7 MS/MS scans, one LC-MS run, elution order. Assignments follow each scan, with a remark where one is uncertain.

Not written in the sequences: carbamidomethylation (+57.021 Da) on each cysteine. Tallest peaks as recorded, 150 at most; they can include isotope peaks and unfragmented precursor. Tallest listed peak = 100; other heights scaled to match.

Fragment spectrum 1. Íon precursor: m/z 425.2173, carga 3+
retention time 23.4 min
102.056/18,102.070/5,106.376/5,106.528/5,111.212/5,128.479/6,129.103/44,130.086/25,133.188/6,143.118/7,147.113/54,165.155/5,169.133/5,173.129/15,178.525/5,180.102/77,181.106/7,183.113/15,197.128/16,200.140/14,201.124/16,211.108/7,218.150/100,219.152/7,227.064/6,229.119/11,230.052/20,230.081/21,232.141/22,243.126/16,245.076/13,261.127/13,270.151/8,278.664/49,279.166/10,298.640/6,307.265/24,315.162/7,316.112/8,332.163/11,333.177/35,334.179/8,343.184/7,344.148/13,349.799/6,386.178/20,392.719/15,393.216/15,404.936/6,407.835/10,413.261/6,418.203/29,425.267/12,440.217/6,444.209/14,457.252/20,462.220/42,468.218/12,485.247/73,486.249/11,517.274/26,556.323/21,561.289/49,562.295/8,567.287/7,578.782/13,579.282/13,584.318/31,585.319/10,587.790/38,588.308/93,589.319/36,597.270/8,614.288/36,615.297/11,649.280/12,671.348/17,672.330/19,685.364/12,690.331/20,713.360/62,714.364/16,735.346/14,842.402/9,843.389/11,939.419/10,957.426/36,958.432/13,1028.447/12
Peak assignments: 102.056 [imm E], 129.103 [y1-H2O], 130.086 [y1-NH3], 147.113 [y1], 200.140 [y2-H2O], 201.124 [y2-NH3], 218.150 [y2], 219.152 [y2 13C], 243.126 [b4²⁺], 316.112 [internal EDA], 333.177 [y3], 334.179 [y3 13C], 344.148 [internal DVE], 386.178 [internal NRD], 444.209 [y4-H2O], 457.252 [a4], 462.220 [y4], 468.218 [b4-NH3], 485.247 [b4], 486.249 [b4 13C], 556.323 [a5], 561.289 [y5], 562.295 [y5 13C], 567.287 [b5-NH3], 578.782 [y10-H2O²⁺], 579.282 [y10-NH3²⁺], 584.318 [b5], 585.319 [b5 13C], 587.790 [y10²⁺], 685.364 [a6], 690.331 [y6], 713.360 [b6], 714.364 [b6 13C]
Suggested sequence: VNRDVEVEDAK
Confidence in the match: very high, 99%
Mass error: -0.7 ppm

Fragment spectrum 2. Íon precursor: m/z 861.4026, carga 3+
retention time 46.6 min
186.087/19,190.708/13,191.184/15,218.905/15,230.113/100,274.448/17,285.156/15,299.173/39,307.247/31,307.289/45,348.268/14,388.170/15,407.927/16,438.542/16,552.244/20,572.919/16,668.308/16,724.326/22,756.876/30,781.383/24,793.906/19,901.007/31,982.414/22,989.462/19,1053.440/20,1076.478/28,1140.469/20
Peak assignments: 186.087 [b2], 285.156 [internal VQG], 299.173 [b3], 552.244 [y4], 724.326 [y6], 982.414 [y8], 1053.440 [y9], 1076.478 [y10-CH4SO], 1140.469 [y10]
Suggested sequence: NAIEQTCVQGLNLSAEETATM[+15.9949]ER at M+1
Confidence in the match: high, 90%

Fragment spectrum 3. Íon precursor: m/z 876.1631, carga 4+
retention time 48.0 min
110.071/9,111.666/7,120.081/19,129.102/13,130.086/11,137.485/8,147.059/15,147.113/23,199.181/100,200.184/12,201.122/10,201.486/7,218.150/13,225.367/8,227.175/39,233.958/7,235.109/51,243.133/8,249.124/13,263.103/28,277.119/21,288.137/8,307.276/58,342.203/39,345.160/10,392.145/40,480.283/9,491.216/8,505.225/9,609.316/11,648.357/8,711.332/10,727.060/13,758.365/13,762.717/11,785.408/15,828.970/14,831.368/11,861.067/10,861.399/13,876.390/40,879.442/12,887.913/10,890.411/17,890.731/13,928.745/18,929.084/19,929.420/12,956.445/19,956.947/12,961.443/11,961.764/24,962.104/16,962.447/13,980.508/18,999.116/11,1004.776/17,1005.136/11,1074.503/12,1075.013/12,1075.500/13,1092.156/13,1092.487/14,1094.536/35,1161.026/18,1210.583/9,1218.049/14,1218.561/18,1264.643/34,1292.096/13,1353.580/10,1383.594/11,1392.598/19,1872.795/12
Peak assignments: 110.071 [imm H], 120.081 [imm F], 129.102 [y1-H2O], 130.086 [y1-NH3], 147.113 [y1], 199.181 [a2], 200.184 [a2 13C], 227.175 [b2], 235.109 [internal SF], 249.124 [internal FE-CO], 263.103 [internal DF], 277.119 [internal FE], 342.203 [b3], 392.145 [internal DFE], 505.225 [internal IDFE], 648.357 [y6], 785.408 [y7], 831.368 [y14²⁺], 887.913 [y15²⁺], 890.411 [y23³⁺], 928.745 [y24³⁺], 929.084 [y24³⁺ 13C], 929.420 [y24³⁺ 13C2], 956.445 [y16²⁺], 956.947 [y16²⁺ 13C], 961.764 [y25³⁺], 962.104 [y25³⁺ 13C], 1004.776 [y26³⁺], 1074.503 [y18²⁺], 1075.013 [y18²⁺ 13C], 1092.156 [y28³⁺], 1092.487 [y28³⁺ 13C], 1218.049 [y21²⁺], 1218.561 [y21²⁺ 13C], 1353.580 [b12], 1383.594 [y24-H2O²⁺], 1392.598 [y24²⁺]
Suggested sequence: IIDFEVDSFN[+0.9840]GDHVHLGEHEFNYHSTEALK at M+1
Confidence in the match: low, 50%
Alternative assignments: IIDFEVDSFNGDHVHLGEHEFNYHSTEALK at M+2 - very low, 35%; something else - very low, 15%
Either deamidation, or the instrument picked a heavier isotope.

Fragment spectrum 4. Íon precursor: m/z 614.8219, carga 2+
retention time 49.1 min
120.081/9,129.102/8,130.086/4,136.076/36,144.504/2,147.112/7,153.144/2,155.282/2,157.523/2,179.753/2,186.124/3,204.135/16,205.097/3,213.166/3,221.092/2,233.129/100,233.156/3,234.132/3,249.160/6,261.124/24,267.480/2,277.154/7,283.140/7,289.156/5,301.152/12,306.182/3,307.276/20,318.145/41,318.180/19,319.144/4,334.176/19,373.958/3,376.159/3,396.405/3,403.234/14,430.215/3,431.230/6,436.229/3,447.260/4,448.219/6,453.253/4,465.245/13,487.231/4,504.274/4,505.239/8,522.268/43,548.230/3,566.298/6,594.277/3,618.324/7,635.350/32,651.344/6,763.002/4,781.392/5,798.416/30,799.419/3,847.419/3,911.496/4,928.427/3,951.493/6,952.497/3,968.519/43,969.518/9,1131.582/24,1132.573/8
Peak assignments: 120.081 [imm F], 129.102 [y1-H2O], 130.086 [y1-NH3], 136.076 [imm Y], 147.112 [y1], 186.124 [y2-H2O], 204.135 [y2], 205.097 [internal GF], 221.092 [internal YG], 233.129 [a2], 234.132 [a2 13C], 249.160 [internal LY-CO], 261.124 [b2], 277.154 [internal LY], 301.152 [y3-NH3], 318.145 [b3], 318.180 [y3], 334.176 [internal YGL], 376.159 [internal GFNG], 403.234 [a4], 431.230 [b4], 447.260 [internal GLYL], 448.219 [y4-NH3], 465.245 [y4], 505.239 [y5-NH3], 522.268 [y5], 566.298 [y10²⁺], 618.324 [y6-NH3], 635.350 [y6], 781.392 [y7-NH3], 798.416 [y7], 799.419 [y7 13C], 911.496 [y8], 951.493 [y9-NH3], 952.497 [y9-NH3 13C], 968.519 [y9], 969.518 [y9 13C], 1131.582 [y10]
Suggested sequence: PYGLYLGFNGK
Confidence in the match: very high, 99%
Mass error: +0.4 ppm

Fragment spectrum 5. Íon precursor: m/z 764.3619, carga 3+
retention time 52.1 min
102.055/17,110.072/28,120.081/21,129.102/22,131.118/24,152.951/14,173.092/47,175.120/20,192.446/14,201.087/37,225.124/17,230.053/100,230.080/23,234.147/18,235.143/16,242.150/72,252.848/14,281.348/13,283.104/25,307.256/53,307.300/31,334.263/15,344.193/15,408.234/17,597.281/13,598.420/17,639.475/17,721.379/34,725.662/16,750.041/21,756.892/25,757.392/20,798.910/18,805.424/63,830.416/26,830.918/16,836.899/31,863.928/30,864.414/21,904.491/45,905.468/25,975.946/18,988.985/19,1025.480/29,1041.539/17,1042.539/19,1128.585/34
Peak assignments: 102.055 [imm E], 110.072 [imm H], 173.092 [a2], 175.120 [y1], 201.087 [b2], 721.379 [y13²⁺], 756.892 [y14²⁺], 757.392 [y14²⁺ 13C], 805.424 [y7], 830.416 [y15²⁺], 830.918 [y15²⁺ 13C], 904.491 [y8], 1041.539 [y9], 1042.539 [y9 13C], 1128.585 [y10]
Suggested sequence: AENGQMM[+15.9949]AAELSHVMLSLGER at M+1
Confidence in the match: moderate, 80%
Alternative assignments: AENGQM[+15.9949]MAAELSHVMLSLGER at M+1 - very low, 10%
The peaks do not settle the modification site.

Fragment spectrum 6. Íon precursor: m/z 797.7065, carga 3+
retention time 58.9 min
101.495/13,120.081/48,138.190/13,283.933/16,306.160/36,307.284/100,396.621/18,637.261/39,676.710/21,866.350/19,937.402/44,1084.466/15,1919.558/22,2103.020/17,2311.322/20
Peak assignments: 120.081 [imm F], 306.160 [y2], 637.261 [y5], 937.402 [y8], 1084.466 [y9]
Suggested sequence: IGNEGYFVEPTVFSNVTDDMR at M+1
Confidence in the match: low, 60%
Alternative assignments: something else - low, 40%

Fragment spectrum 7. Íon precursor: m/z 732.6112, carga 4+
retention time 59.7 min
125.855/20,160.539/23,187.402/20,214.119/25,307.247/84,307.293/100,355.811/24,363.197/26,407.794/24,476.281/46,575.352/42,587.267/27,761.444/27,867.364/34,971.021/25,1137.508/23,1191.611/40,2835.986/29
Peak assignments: 363.197 [y3], 476.281 [y4], 575.352 [y5], 867.364 [b8], 1191.611 [y10]
Suggested sequence: HPPTDFGDLNTLVNVDPEDQFVISTR at M+1
Confidence in the match: low, 55%
Alternative assignments: something else - low, 45%

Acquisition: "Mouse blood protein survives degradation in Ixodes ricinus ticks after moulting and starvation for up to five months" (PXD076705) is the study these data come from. Source organism: Ixodes ricinus. The study asks whether mouse blood proteins taken up by Ixodes ricinus larvae persist through moulting into nymphs and during later starvation, which is relevant to alpha-Gal sensitisation by ticks. Larvae were fed on mice and moulted into nymphs, and pooled nymphs were analysed at 0, 10 and 20 weeks of starvation. Unfed larvae served as the negative control. Digestion of the proteins employed trypsin. Instrument = Q Exactive HF; fragmentation = HCD.